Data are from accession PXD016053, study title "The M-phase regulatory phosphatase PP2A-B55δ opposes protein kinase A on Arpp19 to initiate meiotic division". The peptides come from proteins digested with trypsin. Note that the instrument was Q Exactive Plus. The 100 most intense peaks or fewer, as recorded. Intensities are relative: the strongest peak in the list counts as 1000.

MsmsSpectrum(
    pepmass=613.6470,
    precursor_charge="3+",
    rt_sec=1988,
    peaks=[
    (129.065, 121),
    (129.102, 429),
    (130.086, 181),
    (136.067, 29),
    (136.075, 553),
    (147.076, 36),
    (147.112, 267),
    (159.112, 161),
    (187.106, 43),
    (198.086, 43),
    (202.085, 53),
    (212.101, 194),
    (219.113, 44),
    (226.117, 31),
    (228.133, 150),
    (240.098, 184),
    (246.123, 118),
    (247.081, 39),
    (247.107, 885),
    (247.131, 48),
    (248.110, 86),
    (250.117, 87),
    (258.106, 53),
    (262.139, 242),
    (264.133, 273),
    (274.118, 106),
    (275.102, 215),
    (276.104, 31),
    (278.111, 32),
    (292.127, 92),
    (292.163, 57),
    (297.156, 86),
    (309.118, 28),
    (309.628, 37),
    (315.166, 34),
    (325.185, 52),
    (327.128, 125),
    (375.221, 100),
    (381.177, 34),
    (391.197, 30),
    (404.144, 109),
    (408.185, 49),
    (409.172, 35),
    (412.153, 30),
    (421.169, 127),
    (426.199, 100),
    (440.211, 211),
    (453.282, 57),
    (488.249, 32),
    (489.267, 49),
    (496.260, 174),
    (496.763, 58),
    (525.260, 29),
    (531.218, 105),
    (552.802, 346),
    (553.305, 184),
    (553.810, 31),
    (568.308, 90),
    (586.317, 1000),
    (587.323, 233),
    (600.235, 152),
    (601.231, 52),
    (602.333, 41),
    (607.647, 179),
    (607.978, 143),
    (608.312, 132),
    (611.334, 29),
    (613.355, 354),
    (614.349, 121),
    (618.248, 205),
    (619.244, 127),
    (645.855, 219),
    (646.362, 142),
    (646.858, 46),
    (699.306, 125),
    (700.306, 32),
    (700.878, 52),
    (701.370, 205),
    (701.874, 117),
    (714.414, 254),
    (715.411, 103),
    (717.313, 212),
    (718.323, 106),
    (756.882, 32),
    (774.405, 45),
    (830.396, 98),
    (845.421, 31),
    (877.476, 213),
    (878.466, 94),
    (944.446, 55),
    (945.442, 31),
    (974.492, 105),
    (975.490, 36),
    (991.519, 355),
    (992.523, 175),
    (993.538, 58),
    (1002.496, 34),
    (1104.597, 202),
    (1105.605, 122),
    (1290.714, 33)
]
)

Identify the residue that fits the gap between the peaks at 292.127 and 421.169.
Gap of 129.042 observed, consistent with residue mass 129.043 for glutamate (E).

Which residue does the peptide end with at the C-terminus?
K = lysine.

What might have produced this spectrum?
QYEQSVINYKPNIDK 99%

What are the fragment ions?
147.112  y1
262.139  y2
375.221  y3
489.267  y4
586.317  y5
714.414  y6
877.476  y7
991.519  y8
496.260  y8²⁺
1104.597  y9
552.802  y9²⁺
602.333  y10²⁺
1290.714  y11
645.855  y11²⁺
774.405  y13²⁺
292.127  b2
421.169  b3
129.102  y1-H2O
130.086  y1-NH3
568.308  y5-H2O
974.492  y8-NH3
700.878  y12-H2O²⁺
701.370  y12-NH3²⁺
274.118  b2-H2O
275.102  b2-NH3
404.144  b3-NH3
531.218  b4-H2O
618.248  b5-H2O
619.244  b5-NH3
717.313  b6-H2O
830.396  b7-H2O
944.446  b8-H2O
264.133  a2
607.647  p-H2O³⁺
159.112  internal SV-CO
187.106  internal SV
212.101  internal PN
228.133  internal IN
240.098  internal EQ-H2O
250.117  internal NY-CO
258.106  internal EQ
278.111  internal NY
292.163  internal YK
297.156  internal QSV-H2O
315.166  internal QSV
325.185  internal PNI
391.197  internal INY
440.211  internal PNID
453.282  internal KPNI
136.075  imm. Y
276.104  b2-NH3 M+1
496.763  y8²⁺ M+1
553.305  y9²⁺ M+1
553.810  y9²⁺ M+2
587.323  y5 M+1
607.978  p-H2O³⁺ M+1
608.312  p-H2O³⁺ M+2
646.362  y11²⁺ M+1
646.858  y11²⁺ M+2
701.874  y12-NH3²⁺ M+1
715.411  y6 M+1
945.442  b8-H2O M+1
975.490  y8-NH3 M+1
992.523  y8 M+1
1105.605  y9 M+1

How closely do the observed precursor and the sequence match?
Compared with the calculated m/z (613.6476), the error amounts to -1.0 ppm.

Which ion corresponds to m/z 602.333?
mz=602.333; ion=y10²⁺; description=the last 10 residues (VINYKPNIDK), charge 2+

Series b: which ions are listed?
b2 and b3.

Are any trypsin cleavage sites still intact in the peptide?
None were missed.